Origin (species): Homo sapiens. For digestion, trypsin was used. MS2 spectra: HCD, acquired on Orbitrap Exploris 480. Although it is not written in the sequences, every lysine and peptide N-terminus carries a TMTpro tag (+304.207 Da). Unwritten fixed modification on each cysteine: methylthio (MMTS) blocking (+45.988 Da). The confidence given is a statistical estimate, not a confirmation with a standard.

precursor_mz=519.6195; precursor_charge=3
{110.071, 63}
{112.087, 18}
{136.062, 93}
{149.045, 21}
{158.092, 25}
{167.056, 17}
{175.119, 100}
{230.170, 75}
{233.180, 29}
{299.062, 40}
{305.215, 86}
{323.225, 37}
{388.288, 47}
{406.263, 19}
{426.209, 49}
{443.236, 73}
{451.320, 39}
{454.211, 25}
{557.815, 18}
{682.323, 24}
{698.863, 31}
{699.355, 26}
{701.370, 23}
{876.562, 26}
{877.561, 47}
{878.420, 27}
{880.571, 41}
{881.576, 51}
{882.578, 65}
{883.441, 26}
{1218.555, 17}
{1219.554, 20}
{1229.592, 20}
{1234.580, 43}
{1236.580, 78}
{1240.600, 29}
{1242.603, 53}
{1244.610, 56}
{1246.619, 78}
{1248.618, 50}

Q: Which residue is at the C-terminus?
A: The residue is arginine (R).

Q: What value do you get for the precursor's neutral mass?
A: The expression (m/z − 1.00728) × 3 evaluates to 1555.837 Da.

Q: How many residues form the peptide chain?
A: A total of 8 residues.

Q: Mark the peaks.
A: y1 +R 175.119 | y4 +PGN 443.236 | b1 +C 454.211 | b3 +VE 682.323 | b4 2+ +K 557.815 | y1-NH3 158.092 | immonium R-NH3 112.087 | cleaved tag 305.215

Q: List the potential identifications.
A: CVEKPGNR - 99%